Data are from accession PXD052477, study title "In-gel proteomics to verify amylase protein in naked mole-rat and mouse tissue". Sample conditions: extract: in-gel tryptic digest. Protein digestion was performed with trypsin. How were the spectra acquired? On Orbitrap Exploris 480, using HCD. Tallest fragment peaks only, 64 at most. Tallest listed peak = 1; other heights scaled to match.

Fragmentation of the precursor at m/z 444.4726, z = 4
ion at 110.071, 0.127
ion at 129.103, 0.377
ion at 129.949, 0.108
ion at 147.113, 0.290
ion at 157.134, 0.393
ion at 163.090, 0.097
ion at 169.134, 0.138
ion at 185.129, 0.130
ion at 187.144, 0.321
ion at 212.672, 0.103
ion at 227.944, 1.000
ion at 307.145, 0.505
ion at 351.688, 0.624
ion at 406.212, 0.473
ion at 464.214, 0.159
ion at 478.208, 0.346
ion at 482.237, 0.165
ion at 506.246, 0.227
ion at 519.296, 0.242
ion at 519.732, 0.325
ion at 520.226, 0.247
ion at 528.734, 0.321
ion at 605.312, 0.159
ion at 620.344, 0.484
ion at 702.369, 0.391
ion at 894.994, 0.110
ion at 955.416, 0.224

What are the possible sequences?
KSEHASEGETVTLVC(cam)K
Probability correct: 99%

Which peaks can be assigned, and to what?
{"307.145": "y2", "620.344": "y5", "406.212": "y3", "129.103": "y1-H2O", "478.208": "b9^2", "519.732": "b10-H2O^2", "528.734": "b10^2", "147.113": "y1", "520.226": "b10-NH3^2", "519.296": "y4", "955.416": "b9", "482.237": "b4", "110.071": "imm H"}

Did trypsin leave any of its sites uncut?
1, namely after K1.

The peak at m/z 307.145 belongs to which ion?
The signal at m/z 307.145 is annotated y2: the last 2 residues (CK), charge 1+.

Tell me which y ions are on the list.
y1, y2, y3, y4 and y5.